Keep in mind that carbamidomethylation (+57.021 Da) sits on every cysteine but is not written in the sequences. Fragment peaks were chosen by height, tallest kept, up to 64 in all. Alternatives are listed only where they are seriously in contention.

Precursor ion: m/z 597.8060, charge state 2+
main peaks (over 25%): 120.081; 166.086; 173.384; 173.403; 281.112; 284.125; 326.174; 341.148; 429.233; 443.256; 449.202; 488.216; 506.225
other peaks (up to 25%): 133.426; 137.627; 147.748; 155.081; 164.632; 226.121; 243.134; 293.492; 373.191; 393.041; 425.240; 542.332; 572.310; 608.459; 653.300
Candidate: IETVVFGPADF
Conf.: 99%
Molecular formula: C57H83N11O17 | Precursor error: +0.5 ppm | Intensity explained: 60% | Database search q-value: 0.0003 | Protein's organism: Ferrimicrobium acidiphilum | Observed mass: 1193.597 Da | Peptide ends: one end was not made by the enzyme | Residues the ladder does not order: I1-E2, T3-V4, P8-A9
Labelled peaks:
120.081 immonium F
155.081 internal GP
166.086 y1
226.121 internal GPA
243.134 b2
281.112 y2
284.125 internal PAD
326.174 b3-H2O
341.148 internal GPAD
425.240 b4-H2O
429.233 internal ETVV
443.256 b4
449.202 y4
488.216 y5-H2O
506.225 y5
653.300 y6

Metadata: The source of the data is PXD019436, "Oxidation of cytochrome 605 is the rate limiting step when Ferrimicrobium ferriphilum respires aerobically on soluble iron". The sample originates from Ferrimicrobium acidiphilum DSM 19497. Conditions of this sample: run type: fraction series; strain: DSM 19497; material: cells; fraction: basic reverse phase fraction 09. The digesting enzyme was trypsin. Instrument used: Orbitrap Fusion. Fragmentation used: HCD.